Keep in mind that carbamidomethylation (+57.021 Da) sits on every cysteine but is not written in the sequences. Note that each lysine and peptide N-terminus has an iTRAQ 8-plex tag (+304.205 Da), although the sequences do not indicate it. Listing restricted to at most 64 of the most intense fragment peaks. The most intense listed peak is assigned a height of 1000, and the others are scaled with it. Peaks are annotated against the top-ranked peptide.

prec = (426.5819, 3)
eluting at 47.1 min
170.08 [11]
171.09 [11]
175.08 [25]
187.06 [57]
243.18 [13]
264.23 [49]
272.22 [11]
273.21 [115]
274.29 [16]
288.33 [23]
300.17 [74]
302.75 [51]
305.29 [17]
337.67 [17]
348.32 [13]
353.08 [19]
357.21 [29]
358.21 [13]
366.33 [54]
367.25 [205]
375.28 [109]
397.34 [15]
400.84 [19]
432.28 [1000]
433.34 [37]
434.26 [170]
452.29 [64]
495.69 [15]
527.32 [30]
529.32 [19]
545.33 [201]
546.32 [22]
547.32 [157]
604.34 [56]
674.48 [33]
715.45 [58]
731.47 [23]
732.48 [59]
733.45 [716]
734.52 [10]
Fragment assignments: 432.28 -> y4+, 733.45 -> b4+, 367.25 -> b4++, 545.33 -> y5+, 434.26 -> b1+, 547.32 -> b2+, 273.21 -> y5++, 375.28 -> y3+, 452.29 -> b6++, 715.45 -> b4-H2O+, 604.34 -> b3+, 366.33 -> y7++, 264.23 -> y5-H2O++, 433.34 -> y4+ M+1, 674.48 -> y6+, 527.32 -> y5-H2O+, 175.08 -> y1+, 288.33 -> y2+, 731.47 -> y7+, 546.32 -> y5+ M+1, 734.52 -> b4+ M+1
Match: ELGELGSLR
Match confidence: 0.99
Calculated monoisotopic mass: 1276.7294 Da
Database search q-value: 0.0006

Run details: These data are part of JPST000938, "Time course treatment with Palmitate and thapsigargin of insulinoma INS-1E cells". Source organism: Rattus rattus. Recorded for this sample: material: INS-1E insulinoma cells; strain: INS-1E. Enzyme: trypsin. Instrument and fragmentation method: LTQ Orbitrap Velos, CID. Expect fragment mass errors of up to 0.5 m/z.